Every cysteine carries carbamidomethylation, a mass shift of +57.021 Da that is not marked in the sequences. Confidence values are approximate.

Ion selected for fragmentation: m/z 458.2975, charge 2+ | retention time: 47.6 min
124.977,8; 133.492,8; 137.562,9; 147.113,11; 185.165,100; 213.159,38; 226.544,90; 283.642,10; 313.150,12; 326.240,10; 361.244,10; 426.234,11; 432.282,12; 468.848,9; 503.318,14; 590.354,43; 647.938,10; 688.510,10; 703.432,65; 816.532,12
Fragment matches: 147.113 = y1, 361.244 = y3, 432.282 = y4, 503.318 = y5, 590.354 = y6, 703.432 = y7, 816.532 = y8, 213.159 = b2, 326.240 = b3, 185.165 = a2
Best candidate: VLISAATLK - very strong, 99%
Chemical formula: C42H78N10O12
Theoretical neutral mass: 914.5801 Da
Matched intensity: 64%
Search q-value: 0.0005
Species: Fervidobacterium gondwanense
Neutral mass: 914.580 Da
Residues whose order the peaks leave open: T7-L8

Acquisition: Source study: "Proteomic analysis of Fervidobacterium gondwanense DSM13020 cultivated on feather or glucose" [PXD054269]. The sample was obtained from Fervidobacterium gondwanense DSM 13020. Sample conditions: strain: DSM 13020; genome: CP126501. Digestion: trypsin. The mass spectrometer was Orbitrap Exploris 480.